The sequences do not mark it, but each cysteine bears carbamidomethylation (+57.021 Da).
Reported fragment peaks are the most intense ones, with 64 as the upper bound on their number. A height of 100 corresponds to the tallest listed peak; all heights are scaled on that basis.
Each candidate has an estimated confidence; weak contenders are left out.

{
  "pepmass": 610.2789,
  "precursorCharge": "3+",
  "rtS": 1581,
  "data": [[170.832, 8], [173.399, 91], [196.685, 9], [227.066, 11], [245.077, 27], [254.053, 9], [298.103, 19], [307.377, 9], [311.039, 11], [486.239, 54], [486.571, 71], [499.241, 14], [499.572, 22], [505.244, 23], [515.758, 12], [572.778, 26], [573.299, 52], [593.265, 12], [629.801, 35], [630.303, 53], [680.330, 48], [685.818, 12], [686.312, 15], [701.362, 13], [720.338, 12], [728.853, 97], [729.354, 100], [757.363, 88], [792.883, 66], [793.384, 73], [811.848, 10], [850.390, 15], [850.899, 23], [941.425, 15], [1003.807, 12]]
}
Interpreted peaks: y5 573.299; y8²⁺ 515.758; y9²⁺ 572.778; y10²⁺ 629.801; y11²⁺ 680.330; y12²⁺ 728.853; y13²⁺ 757.363; y13³⁺ 505.244; y14²⁺ 792.883; y15²⁺ 850.390; b2 245.077; y12-NH3²⁺ 720.338; b2-H2O 227.066; b3-H2O 298.103; y10²⁺ iso1 630.303; y12²⁺ iso1 729.354; y14²⁺ iso1 793.384; y15²⁺ iso1 850.899
Possible sequences: {"EDAGPTNNWRDPAETR": 0.99}
Explained intensity: 67%; Backbone bonds with an ion: 9 of 15; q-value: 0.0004; Protein: Phosphoenolpyruvate carboxykinase [GTP] (pckG, A0A0D8FW99); Neutral mass: 1827.815 Da; Cleavage: one end was not made by the enzyme; Residues the ladder does not order: W9-D11, P12-R16

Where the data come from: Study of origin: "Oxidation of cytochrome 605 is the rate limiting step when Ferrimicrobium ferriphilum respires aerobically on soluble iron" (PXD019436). The sample was obtained from Ferrimicrobium acidiphilum DSM 19497. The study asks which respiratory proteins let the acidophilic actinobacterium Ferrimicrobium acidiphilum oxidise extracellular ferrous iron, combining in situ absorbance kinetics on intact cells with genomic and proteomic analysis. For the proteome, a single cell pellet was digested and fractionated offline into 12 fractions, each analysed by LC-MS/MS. Sample conditions: run type: fraction series; strain: DSM 19497; material: cells; fraction: basic reverse phase fraction 02. Digestion: trypsin. Setup: Orbitrap Fusion, HCD.